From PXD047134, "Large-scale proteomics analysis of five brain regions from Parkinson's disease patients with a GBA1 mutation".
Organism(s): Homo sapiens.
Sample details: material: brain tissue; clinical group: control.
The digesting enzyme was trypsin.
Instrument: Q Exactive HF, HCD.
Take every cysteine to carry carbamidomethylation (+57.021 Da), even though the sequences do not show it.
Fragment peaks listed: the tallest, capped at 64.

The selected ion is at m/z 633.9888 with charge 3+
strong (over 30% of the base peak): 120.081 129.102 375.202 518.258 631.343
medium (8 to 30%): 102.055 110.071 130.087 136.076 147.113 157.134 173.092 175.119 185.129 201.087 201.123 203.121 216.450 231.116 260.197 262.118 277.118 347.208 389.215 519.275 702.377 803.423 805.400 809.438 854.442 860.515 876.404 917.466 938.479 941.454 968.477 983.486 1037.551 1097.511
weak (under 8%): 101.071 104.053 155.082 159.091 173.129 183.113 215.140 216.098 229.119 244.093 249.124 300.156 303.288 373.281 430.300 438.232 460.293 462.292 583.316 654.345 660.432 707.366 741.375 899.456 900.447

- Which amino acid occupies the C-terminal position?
  Residue: arginine (R).

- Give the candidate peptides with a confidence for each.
  KYGGITSFENTAIEVDR
Estimated probability: 99%

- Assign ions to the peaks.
  m/z 102.055: imm. E
m/z 120.081: imm. F
m/z 136.076: imm. Y
m/z 175.119: y1
m/z 389.215: y3
m/z 518.258: y4
m/z 631.343: y5
m/z 702.377: y6
m/z 707.366: b7
m/z 803.423: y7
m/z 854.442: b8
m/z 899.456: y8-H2O
m/z 900.447: y8-NH3
m/z 917.466: y8
m/z 983.486: b9
m/z 1097.511: b10
Another precursor seems to contribute: AESPVKEEAVAEVVTITK/3 at m/z 634.02, with y1 147.113, b2 201.087, y4 462.292, y6 660.432, b7 741.375, b9 941.454